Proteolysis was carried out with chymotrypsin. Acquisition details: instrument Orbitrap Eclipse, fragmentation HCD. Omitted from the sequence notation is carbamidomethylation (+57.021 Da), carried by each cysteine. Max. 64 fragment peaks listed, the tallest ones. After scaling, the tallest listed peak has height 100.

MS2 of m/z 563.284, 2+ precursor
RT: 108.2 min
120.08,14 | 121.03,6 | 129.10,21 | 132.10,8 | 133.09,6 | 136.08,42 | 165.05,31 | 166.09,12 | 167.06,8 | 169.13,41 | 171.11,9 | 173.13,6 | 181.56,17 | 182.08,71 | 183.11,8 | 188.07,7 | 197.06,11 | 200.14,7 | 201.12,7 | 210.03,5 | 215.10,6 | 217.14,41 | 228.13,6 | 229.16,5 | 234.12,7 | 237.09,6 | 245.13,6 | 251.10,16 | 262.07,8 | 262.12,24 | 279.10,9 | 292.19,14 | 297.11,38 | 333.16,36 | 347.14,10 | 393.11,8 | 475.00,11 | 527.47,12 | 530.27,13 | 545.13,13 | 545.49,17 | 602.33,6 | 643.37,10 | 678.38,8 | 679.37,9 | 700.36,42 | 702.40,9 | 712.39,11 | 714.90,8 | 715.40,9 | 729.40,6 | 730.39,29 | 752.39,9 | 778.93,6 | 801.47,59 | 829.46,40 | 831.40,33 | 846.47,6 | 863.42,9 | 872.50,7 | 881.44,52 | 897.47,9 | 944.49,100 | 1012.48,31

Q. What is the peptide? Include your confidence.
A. LMERLSVDY
Probability: 99%
Lower-ranked matches: none

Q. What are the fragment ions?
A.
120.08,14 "unassigned" | 121.03,6 "unassigned" | 129.10,21 "unassigned" | 132.10,8 "unassigned" | 133.09,6 "unassigned" | 136.08,42 "immonium Y" | 165.05,31 "unassigned" | 166.09,12 "unassigned" | 167.06,8 "unassigned" | 169.13,41 "unassigned" | 171.11,9 "unassigned" | 173.13,6 "LS-CO internal" | 181.56,17 "unassigned" | 182.08,71 "y1" | 183.11,8 "LS-H2O internal" | 188.07,7 "unassigned" | 197.06,11 "unassigned" | 200.14,7 "unassigned" | 201.12,7 "LS internal" | 210.03,5 "unassigned" | 215.10,6 "VD internal" | 217.14,41 "a2" | 228.13,6 "unassigned" | 229.16,5 "unassigned" | 234.12,7 "unassigned" | 237.09,6 "unassigned" | 245.13,6 "b2" | 251.10,16 "unassigned" | 262.07,8 "unassigned" | 262.12,24 "unassigned" | 279.10,9 "y2-H2O" | 292.19,14 "unassigned" | 297.11,38 "y2" | 333.16,36 "unassigned" | 347.14,10 "unassigned" | 393.11,8 "unassigned" | 475.00,11 "unassigned" | 527.47,12 "unassigned" | 530.27,13 "b4" | 545.13,13 "unassigned" | 545.49,17 "unassigned" | 602.33,6 "unassigned" | 643.37,10 "b5" | 678.38,8 "unassigned" | 679.37,9 "unassigned" | 700.36,42 "unassigned" | 702.40,9 "a6" | 712.39,11 "b6-H2O" | 714.90,8 "unassigned" | 715.40,9 "unassigned" | 729.40,6 "unassigned" | 730.39,29 "b6" | 752.39,9 "y6" | 778.93,6 "unassigned" | 801.47,59 "a7" | 829.46,40 "b7" | 831.40,33 "unassigned" | 846.47,6 "unassigned" | 863.42,9 "y7-H2O" | 872.50,7 "unassigned" | 881.44,52 "y7" | 897.47,9 "unassigned" | 944.49,100 "b8" | 1012.48,31 "y8"